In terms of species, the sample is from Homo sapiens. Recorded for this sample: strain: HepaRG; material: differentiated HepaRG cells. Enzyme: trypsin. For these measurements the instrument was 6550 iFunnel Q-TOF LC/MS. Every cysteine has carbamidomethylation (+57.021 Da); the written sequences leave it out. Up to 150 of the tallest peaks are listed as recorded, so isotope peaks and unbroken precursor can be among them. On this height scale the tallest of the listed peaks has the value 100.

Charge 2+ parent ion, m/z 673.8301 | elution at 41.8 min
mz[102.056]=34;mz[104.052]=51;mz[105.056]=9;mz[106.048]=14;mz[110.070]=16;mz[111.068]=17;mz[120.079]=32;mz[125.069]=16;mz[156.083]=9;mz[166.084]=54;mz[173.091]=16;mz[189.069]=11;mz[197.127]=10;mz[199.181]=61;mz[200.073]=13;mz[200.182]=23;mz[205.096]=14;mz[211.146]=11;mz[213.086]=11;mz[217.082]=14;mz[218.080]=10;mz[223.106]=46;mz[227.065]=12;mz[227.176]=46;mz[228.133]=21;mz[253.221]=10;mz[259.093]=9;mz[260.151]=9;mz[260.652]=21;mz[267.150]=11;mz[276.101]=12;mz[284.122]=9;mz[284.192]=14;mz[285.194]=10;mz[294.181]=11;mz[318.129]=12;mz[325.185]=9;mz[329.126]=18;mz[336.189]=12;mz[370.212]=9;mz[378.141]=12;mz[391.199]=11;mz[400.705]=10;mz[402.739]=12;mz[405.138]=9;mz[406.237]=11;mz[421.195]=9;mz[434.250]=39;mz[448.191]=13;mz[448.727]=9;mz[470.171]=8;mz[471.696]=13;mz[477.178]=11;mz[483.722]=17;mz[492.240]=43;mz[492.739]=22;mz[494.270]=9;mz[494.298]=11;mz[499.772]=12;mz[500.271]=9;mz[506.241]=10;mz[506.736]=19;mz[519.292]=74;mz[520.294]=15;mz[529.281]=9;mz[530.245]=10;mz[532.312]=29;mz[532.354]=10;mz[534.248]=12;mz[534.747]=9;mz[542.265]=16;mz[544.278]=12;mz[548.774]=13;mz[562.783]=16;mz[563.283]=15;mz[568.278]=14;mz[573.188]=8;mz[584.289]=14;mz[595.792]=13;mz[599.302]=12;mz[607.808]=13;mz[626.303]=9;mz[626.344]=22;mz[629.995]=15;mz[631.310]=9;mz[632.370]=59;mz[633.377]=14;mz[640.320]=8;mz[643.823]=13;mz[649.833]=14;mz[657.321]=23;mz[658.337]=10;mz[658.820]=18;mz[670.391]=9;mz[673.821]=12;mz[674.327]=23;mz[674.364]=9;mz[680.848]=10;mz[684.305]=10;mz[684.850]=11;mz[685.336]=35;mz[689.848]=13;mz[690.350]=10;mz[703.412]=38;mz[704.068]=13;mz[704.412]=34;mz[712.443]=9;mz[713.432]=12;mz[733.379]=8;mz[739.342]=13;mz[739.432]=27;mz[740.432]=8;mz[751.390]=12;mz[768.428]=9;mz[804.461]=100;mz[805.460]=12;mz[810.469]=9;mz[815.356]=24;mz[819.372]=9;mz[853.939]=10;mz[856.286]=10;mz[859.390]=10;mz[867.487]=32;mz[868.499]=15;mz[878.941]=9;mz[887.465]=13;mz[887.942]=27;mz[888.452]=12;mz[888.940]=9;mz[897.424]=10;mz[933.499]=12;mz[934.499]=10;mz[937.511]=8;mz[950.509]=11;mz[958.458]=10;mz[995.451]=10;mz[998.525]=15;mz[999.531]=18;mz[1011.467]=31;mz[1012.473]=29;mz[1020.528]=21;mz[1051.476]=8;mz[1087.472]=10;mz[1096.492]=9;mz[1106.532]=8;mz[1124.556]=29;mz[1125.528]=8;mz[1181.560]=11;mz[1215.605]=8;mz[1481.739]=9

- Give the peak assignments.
  y1 +F: 166.084
y2 +G: 223.106
y3 +L: 336.189
y5 +PV: 532.312
b2 +LN: 228.133
b6: 684.305
b7 +M: 815.356
b9 +PV: 1011.467
b9++: 506.241
b10 +L: 1124.556
b10++: 562.783
b11 +G: 1181.560
y2-H2O: 205.096
b8-NH3++: 448.191
b10-H2O: 1106.532
imm(M): 104.052
imm(H): 110.070
imm(F): 120.079
imm(M) M+1: 105.056
b10++ M+1: 563.283
b9 M+1: 1012.473

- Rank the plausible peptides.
  #1 LNDGHFMPVLGF	99%

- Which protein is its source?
  Aldo-keto reductase family 1 member C1 (AKR1C1, Q04828), residues 10 to 21 (shared; other genes: 3).

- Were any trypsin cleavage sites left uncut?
  Count: 0.

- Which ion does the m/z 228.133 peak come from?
  Ion: b2. m/z: 228.133. Corresponds to the first 2 residues (LN), charge 1+.